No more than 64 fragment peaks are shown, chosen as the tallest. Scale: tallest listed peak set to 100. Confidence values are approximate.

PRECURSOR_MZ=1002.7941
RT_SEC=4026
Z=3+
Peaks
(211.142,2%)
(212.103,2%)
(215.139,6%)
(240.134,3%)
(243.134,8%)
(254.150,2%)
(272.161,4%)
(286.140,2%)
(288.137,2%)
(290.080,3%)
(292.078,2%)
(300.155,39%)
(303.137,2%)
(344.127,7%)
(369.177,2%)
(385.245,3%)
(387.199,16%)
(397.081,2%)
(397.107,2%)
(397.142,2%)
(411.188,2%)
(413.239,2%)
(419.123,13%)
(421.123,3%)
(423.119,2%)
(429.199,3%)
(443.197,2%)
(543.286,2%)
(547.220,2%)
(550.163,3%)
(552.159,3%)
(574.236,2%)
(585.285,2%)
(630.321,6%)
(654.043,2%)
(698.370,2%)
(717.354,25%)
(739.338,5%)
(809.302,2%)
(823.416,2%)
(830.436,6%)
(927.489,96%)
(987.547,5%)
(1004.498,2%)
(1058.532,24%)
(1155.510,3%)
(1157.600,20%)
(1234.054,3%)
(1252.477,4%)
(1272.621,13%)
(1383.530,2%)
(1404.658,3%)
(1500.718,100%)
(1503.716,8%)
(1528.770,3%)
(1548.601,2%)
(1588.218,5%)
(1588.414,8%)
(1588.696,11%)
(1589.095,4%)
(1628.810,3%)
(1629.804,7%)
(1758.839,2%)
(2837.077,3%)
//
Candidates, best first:
  LGELEGVMMC[+57.0215]EEKPMDVMPLSSGVPDR (confidence 0.99)
Elemental formula: C125H208N32O43S5; Calculated monoisotopic mass: 3005.3677 Da; Precursor error: -2.4 ppm; Intensity explained: 80%; Bonds covered: 14 of 26; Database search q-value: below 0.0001; Neutral mass: 3005.360 Da; Residues whose order the peaks leave open: L1-E3, E5-V7, M8-E12, P14-M15, G23-V24, P25-R27
Peaks accounted for: 1500.718 y14, 927.489 y9, 300.155 b3, 717.354 y7, 1058.532 y10, 1157.600 y11, 387.199 y3, 1272.621 y12, 419.123 internal-C[+57.0215]EE, 243.134 internal-EL, 344.127 internal-PMD, 630.321 y6, 830.436 y8, 215.139 internal-EL-CO, 272.161 a3, 429.199 internal-GELE, 552.159 internal-MMC[+57.0215]E, 1628.810 y15, 385.245 a4, 550.163 internal-MC[+57.0215]EE, 290.080 internal-C[+57.0215]E, 421.123 internal-MC[+57.0215]E, 443.197 internal-PMDV, 543.286 y5, 423.119 internal-MMC[+57.0215], 574.236 internal-PMDVM, 292.078 internal-MC[+57.0215], 211.142 internal-PL, 369.177 internal-GVPD, 547.220 internal-C[+57.0215]EEK, 254.150 internal-GVP, 413.239 b4, 286.140 internal-EGV, 698.370 b7, 288.137 internal-GVM

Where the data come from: Taxon: Schistosoma mansoni. Conditions of this sample: material: esophageal fragment; time: adult, 45 days after mouse infection. The enzyme used for digestion was trypsin.